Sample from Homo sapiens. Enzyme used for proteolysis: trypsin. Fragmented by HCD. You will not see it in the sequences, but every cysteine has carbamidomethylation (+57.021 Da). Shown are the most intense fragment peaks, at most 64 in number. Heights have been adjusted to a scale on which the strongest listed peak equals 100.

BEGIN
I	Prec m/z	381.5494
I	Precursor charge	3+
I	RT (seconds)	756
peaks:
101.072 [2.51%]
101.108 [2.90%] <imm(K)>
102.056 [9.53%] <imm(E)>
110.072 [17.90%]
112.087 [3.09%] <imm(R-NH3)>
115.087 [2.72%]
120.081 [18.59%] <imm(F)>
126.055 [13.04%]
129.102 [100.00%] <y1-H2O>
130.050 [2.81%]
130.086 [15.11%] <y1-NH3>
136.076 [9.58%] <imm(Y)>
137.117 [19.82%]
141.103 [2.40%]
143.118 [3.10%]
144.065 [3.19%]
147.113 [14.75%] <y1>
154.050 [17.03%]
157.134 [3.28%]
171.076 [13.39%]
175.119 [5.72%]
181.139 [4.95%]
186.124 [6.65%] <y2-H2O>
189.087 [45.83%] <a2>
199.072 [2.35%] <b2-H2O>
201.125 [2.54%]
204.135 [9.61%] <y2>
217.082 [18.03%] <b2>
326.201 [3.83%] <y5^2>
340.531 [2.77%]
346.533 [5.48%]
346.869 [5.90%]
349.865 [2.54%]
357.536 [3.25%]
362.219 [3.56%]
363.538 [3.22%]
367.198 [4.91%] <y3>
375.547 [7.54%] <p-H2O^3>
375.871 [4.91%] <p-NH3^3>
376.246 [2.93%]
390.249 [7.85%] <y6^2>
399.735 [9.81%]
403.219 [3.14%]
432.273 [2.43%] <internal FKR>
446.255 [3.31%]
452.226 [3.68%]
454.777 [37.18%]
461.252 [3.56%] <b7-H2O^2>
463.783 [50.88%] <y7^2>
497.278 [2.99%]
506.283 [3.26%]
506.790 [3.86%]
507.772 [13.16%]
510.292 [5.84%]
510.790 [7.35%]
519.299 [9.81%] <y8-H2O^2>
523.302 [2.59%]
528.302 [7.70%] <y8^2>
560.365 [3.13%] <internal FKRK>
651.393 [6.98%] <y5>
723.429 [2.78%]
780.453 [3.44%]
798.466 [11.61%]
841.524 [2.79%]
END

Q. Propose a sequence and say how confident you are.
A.
* SEFKRKYGK (prob. 99%)